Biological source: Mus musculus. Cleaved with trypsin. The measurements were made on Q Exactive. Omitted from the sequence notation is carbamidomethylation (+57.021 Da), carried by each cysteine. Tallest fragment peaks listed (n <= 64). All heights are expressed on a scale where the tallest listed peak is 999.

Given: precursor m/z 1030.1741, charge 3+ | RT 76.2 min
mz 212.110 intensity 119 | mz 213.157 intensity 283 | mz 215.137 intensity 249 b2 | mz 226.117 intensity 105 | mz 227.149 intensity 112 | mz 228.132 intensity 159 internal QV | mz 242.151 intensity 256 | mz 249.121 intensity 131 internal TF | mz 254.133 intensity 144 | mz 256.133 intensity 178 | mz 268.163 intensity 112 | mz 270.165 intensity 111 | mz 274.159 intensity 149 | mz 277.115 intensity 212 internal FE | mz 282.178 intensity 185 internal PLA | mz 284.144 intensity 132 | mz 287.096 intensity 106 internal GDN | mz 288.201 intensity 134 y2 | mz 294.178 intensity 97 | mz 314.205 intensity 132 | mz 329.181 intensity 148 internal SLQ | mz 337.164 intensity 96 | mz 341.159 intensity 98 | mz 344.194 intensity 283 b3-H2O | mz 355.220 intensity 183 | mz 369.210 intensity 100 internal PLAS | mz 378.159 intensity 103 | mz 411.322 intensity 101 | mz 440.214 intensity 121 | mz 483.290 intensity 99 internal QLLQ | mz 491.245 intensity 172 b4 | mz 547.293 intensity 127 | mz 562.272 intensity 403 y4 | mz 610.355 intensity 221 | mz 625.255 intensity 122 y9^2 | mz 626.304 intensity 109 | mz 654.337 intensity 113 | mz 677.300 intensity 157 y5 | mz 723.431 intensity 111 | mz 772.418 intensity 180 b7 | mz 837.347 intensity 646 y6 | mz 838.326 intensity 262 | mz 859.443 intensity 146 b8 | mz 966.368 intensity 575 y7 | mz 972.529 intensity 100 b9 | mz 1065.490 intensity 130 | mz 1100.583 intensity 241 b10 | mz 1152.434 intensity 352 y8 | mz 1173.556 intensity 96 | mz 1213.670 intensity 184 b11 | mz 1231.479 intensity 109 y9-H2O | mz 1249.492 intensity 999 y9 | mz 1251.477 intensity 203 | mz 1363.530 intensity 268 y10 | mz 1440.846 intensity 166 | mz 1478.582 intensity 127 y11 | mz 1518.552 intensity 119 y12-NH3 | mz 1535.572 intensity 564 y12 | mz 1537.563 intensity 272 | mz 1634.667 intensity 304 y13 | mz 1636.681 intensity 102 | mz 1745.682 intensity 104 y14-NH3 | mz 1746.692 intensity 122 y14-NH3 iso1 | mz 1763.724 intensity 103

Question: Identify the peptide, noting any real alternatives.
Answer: LTFEPLASLQLLQVGDNPWECDCNLR [high]